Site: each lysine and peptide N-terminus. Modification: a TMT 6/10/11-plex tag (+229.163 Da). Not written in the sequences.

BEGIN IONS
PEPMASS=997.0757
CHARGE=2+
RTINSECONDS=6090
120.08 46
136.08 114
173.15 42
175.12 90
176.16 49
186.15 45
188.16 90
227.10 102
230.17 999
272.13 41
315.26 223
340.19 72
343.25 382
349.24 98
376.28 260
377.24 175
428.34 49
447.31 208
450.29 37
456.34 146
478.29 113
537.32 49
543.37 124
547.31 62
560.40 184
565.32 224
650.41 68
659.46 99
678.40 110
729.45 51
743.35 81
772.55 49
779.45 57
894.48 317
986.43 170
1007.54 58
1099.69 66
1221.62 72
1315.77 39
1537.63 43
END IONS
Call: FTSITDTPEIVLAK [0.99]
Formula: C86[13C]8H155N17[15N]2O27; Theoretical neutral mass: 1992.1549 Da; Precursor error: -9.0 ppm; Intensity explained: 68%; Cleavages seen: 11 of 13; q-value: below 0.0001; Source protein: Nebulin (NEB, F6U1P4); Species: Equus caballus; Measured neutral mass: 1992.137 Da; Order not fixed by the main ion series: T7-E9
Labelled peaks:
376.28 y1
447.31 y2
560.40 y3
659.46 y4
772.55 y5
1099.69 y8
1315.77 y10
377.24 b1
478.29 b2
565.32 b3
678.40 b4
779.45 b5
894.48 b6
1221.62 b9
543.37 y3-17
547.31 b3-18
349.24 a1
450.29 a2
537.32 a3
650.41 a4
227.10 int PE
340.19 int PEI
120.08 immonium F
230.17 intact tag
Further peaks fit a co-eluting peptide: LISWYDNEFGYSNR [z=2] - y1 175.12, b2 456.34, b4 729.45, y6 743.35, y8 986.43, b6 1007.54, y12 1537.63

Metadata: The sample was taken from Equus caballus. The sample: strain: Thoroughbred; material: gluteus medius muscle; mixed groups: 5 RER-susceptible and 5 control horses in one TMT11 multiplex. Protease used: trypsin. Run on Q Exactive HF.